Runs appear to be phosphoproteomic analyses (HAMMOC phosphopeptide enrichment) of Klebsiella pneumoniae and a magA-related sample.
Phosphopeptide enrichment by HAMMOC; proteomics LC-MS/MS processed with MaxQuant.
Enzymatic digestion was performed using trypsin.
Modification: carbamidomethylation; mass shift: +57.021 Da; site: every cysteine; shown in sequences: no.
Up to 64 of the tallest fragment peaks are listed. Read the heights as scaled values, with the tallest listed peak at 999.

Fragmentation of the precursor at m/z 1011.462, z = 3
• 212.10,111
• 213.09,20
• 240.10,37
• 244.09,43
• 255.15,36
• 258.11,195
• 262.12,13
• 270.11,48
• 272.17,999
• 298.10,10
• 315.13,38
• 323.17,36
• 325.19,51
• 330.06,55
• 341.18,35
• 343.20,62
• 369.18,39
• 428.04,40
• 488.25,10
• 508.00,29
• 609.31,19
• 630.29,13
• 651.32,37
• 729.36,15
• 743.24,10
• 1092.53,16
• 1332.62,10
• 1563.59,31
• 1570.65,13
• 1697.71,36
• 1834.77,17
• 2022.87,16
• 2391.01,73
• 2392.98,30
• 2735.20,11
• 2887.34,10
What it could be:
* EAGLPDGVFNVVHCSNEDAEQLYTDPR: 0.90
Modifications: only the fixed ones | Calculated monoisotopic mass: 3031.3618 Da | Bond coverage: 7 of 26 | Neutral mass: 3031.364 Da
Assigned peaks:
ion	m/z
PD internal	213.09
b3-H2O	240.10
NE internal	244.09
y2-NH3	255.15
b3	258.11
FN internal	262.12
PDG internal	270.11
y2	272.17
HC internal	298.10
PDGV internal	369.18
y4	488.25
PDGVFN internal	630.29
y5	651.32
y9	1092.53
y14	1697.71
y15	1834.77